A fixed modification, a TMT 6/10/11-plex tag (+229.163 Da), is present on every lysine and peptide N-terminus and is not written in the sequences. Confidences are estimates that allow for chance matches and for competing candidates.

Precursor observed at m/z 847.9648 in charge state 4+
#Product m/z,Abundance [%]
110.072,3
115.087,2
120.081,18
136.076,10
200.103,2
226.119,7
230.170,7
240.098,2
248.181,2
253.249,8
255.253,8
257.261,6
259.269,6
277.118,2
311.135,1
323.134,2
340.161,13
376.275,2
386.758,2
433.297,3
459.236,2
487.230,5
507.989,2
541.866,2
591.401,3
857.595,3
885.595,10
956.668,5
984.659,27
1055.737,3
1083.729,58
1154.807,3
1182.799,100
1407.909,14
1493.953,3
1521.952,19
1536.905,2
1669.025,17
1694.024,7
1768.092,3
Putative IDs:
1. KGQLVVVPQNFVVAEQAGEEEGLEYVV	strong
Formula: C148[13C]8H248N34[15N]2O47
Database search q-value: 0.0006
What each peak is: 386.758 b3^2+, 885.595 b4, 984.659 b5, 1083.729 b6, 1182.799 b7, 1407.909 b9, 1521.952 b10, 1669.025 b11, 1768.092 b12, 857.595 a4, 956.668 a5, 1055.737 a6, 1154.807 a7, 1493.953 a10, 200.103 int(QA), 226.119 int(PQ), 340.161 int(PQN), 487.230 int(PQNF), 120.081 immonium F, 136.076 immonium Y, 230.170 intact tag

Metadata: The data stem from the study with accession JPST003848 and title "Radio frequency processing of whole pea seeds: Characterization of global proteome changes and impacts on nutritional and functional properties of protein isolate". Taxon: Lathyrus oleraceus subsp. oleraceus. Recorded for this sample: material: seed protein isolate. The peptides come from proteins digested with trypsin. Acquisition instrument: Q Exactive.